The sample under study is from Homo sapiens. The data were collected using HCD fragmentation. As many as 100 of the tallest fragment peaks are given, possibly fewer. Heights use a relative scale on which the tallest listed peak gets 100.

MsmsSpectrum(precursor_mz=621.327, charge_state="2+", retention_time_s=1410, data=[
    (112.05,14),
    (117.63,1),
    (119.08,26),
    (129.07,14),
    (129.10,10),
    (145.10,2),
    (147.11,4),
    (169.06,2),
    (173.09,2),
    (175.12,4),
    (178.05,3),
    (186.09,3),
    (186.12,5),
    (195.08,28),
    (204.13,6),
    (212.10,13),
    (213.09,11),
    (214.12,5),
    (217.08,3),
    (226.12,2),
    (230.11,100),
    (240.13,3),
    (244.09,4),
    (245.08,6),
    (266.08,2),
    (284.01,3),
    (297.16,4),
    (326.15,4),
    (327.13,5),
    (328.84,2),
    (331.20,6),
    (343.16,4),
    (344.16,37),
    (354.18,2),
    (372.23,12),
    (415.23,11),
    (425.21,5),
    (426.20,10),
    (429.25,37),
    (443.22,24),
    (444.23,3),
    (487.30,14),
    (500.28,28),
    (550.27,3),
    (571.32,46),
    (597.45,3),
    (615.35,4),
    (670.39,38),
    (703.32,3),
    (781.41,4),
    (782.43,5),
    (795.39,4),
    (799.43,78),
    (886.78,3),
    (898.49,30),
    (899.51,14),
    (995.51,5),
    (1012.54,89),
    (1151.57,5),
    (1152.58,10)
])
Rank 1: TQNVEVAAGPAGK [0.99]
Molecular formula: C52H88N16O19
Intensity explained: 77%
Backbone bonds with an ion: 10 of 12
Protein match: Spliceosome associated factor 3, U4/U6 recycling protein (SART3, Q15020)
Species: Homo sapiens
Residues the ladder does not order: T1-Q2, P10-A11
Peak annotations: 129.07 (AG internal); 129.10 (y1-H2O); 147.11 (y1); 186.12 (y2-H2O); 204.13 (y2); 212.10 (b2-H2O); 213.09 (b2-NH3); 214.12 (NV internal); 226.12 (AGP internal); 230.11 (b2); 297.16 (AAGP internal); 326.15 (b3-H2O); 327.13 (b3-NH3); 343.16 (NVE internal); 344.16 (b3); 372.23 (y4); 415.23 (a4); 425.21 (b4-H2O); 426.20 (b4-NH3); 429.25 (y5); 443.22 (b4); 500.28 (y6); 571.32 (y7); 670.39 (y8); 795.39 (b8-H2O); 799.43 (y9); 898.49 (y10); 995.51 (y11-NH3); 1012.54 (y11)